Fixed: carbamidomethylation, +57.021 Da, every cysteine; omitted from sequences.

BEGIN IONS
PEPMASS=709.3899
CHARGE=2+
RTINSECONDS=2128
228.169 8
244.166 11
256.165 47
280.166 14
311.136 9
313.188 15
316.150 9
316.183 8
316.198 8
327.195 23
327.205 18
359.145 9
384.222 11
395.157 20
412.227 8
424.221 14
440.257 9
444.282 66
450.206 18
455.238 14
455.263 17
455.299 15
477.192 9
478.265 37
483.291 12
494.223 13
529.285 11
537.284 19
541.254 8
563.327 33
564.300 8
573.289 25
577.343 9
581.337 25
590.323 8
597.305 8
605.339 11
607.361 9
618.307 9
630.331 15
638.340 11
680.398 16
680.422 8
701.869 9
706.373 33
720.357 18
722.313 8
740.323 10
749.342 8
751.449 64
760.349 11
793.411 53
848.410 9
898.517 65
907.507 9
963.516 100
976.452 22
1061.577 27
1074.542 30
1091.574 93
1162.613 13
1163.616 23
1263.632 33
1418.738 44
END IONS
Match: AALAQGLSEVYAPK (confidence 0.99)
Modifications: none | Chemical formula: C64H104N16O20 | Theoretical neutral mass: 1416.7613 Da | Precursor mass error: +2.8 ppm | Residues whose order the peaks leave open: G6-L7, Y11-A12, P13-K14
Labelled peaks:
244.166 y2+
478.265 y4+
577.343 y5+
706.373 y6+
793.411 y7+
963.516 y9+
1091.574 y10+
1162.613 y11+
638.340 y12++
256.165 b3+
327.205 b4+
455.263 b5+
1074.542 y10-NH3+
537.284 y10-H2O++
573.289 y11-NH3++
607.361 b7-H2O+
228.169 a3+
313.188 internal LAQ
316.150 internal SEV
384.222 internal ALAQ

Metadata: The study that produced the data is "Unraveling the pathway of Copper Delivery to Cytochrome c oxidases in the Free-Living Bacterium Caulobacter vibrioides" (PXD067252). Sample: Caulobacter vibrioides NA1000. Sample conditions: strain: NA1000; material: whole cells. Enzyme used for proteolysis: trypsin. Tandem mass spectra were obtained on timsTOF Pro.